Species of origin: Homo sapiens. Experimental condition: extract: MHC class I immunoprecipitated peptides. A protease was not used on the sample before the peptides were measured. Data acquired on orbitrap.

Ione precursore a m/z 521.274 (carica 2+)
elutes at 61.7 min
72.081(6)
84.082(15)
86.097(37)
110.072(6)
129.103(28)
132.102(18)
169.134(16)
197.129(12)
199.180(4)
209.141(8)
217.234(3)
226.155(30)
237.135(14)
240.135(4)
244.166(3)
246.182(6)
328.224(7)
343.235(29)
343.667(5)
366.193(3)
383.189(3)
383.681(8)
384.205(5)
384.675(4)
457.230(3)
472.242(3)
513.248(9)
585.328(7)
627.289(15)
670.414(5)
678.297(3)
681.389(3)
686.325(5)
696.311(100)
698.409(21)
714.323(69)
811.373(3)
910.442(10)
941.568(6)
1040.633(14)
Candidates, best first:
#1 HVFENSPVL (confidence 99%)
PTMs: none | Theoretical neutral mass: 1040.5291 Da | Share of listed intensity explained: 63% | Cleavages seen: 7 of 8 | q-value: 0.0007 | Precursor neutral mass: 1040.533 Da
Peak labels:
72.081(6) "Imm-V"
84.082(15) "?"
86.097(37) "Imm-L/I"
110.072(6) "Imm-H"
129.103(28) "?"
132.102(18) "y1"
169.134(16) "internal-PV-CO"
197.129(12) "internal-PV"
199.180(4) "?"
209.141(8) "a2"
217.234(3) "?"
226.155(30) "?"
237.135(14) "b2"
240.135(4) "?"
244.166(3) "?"
246.182(6) "?"
328.224(7) "y3"
343.235(29) "?"
343.667(5) "?"
366.193(3) "b3-H2O"
383.189(3) "?"
383.681(8) "?"
384.205(5) "b3"
384.675(4) "?"
457.230(3) "?"
472.242(3) "?"
513.248(9) "b4"
585.328(7) "?"
627.289(15) "b5"
670.414(5) "?"
678.297(3) "?"
681.389(3) "?"
686.325(5) "a6"
696.311(100) "b6-H2O"
698.409(21) "?"
714.323(69) "b6"
811.373(3) "b7"
910.442(10) "b8"
941.568(6) "?"
1040.633(14) "?"